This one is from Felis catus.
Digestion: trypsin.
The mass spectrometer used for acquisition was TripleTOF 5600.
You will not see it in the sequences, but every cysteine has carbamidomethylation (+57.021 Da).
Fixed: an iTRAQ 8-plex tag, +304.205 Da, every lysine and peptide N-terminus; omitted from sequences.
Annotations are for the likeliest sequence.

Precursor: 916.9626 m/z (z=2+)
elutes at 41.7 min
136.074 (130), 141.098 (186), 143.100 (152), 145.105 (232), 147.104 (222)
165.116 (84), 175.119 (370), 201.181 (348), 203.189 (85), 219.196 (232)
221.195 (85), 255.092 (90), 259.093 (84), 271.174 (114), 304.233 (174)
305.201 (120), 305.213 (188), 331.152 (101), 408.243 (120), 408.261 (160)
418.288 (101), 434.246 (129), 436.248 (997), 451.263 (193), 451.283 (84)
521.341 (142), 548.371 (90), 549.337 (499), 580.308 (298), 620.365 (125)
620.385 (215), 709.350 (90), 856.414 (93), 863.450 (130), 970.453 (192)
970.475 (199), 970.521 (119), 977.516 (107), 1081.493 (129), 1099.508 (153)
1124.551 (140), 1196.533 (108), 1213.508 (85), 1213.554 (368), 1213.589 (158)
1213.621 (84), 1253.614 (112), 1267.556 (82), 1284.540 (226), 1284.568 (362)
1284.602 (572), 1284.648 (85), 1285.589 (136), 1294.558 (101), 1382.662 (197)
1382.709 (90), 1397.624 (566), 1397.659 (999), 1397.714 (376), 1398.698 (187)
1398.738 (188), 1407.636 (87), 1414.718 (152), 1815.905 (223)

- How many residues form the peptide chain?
  12 residues.

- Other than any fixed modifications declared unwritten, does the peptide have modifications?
  No, none to report.

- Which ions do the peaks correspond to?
  Imm-Y 136.074, y1 175.119, internal-EE 259.093, y2-NH3 271.174, intact tag 305.213, a1 408.261, y3-NH3 434.246, b1 436.248, y3 451.263, a2 521.341, b2 549.337, y4 580.308, b3 620.365, y5 709.350, y6 856.414, b5 863.450, y7 970.453, b6 977.516, y8-H2O 1081.493, y8 1099.508, b7 1124.551, y9-NH3 1196.533, y9 1213.554, b8 1253.614, y10-NH3 1267.556, y10 1284.602, b9 1382.662, y11 1397.659

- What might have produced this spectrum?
  1. MLANENFEEYLR (confident, 99%)

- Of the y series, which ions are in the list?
  y1, y3, y4, y5, y6, y7, y8, y9, y10 and y11.